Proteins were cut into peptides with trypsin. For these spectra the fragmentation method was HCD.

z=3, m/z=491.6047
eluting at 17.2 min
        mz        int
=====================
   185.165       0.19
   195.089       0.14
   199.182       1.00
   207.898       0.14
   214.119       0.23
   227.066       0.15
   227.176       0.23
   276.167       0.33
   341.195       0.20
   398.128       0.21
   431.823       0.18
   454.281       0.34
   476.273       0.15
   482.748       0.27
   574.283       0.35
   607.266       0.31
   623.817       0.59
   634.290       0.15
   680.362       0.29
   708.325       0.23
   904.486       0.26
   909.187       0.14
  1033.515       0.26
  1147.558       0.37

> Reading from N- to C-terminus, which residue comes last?
It is lysine (K).

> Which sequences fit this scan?
  IIVNENGKEETVK - almost certain, 99%

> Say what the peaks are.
{"476.27": "y(4)", "904.49": "y(8)", "1033.52": "y(9)", "1147.56": "y(10)", "574.28": "y(10)++", "623.82": "y(11)++", "680.36": "y(12)++", "227.18": "b(2)", "199.18": "a(2)", "214.12": "internal VN"}

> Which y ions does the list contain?
y4, y8, y9, y10, y11 and y12.

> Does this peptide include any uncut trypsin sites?
1 missed, following K8.

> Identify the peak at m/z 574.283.
The peak at m/z 574.283 comes from y(10)++, that is, the last 10 residues (NENGKEETVK), charge 2+.

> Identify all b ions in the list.
b2.